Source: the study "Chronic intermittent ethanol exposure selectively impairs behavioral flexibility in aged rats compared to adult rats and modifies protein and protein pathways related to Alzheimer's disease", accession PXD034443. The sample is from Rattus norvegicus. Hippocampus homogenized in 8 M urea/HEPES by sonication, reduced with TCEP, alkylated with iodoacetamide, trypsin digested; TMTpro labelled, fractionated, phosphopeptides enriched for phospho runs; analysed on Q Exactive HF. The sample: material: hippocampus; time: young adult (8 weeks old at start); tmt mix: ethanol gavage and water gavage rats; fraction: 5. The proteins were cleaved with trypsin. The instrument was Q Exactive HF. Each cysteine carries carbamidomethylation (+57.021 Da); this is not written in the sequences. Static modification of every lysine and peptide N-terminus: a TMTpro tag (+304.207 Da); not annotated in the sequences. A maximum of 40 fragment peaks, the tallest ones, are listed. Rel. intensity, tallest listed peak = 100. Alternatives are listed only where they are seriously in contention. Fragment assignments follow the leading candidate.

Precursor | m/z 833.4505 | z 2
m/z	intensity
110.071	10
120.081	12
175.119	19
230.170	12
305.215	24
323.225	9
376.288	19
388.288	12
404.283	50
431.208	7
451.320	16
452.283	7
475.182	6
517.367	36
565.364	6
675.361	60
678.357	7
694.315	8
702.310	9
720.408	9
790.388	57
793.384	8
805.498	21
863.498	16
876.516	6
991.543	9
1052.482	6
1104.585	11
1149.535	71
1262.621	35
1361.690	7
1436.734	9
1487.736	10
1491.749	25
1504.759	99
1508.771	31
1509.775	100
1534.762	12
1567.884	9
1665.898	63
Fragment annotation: 120.08 imm. F; 175.12 y1; 305.22 cleaved tag; 376.29 a1; 404.28 b1; 431.21 y3-NH3; 475.18 internal PFDD; 517.37 b2; 675.36 y5; 702.31 internal PFDDNI; 790.39 y6; 876.52 b5; 991.54 b6; 1052.48 y8; 1149.54 y9; 1262.62 y10; 1665.90 precursor
First choice: VLPFDDNICLR
Certainty: 99%
Elemental formula: C68[13C]7H121N17[15N]2O21S; Theoretical neutral mass: 1664.8881 Da; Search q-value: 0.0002; Precursor neutral mass: 1664.886 Da; Order taken from the database: F4-D5, N7-L10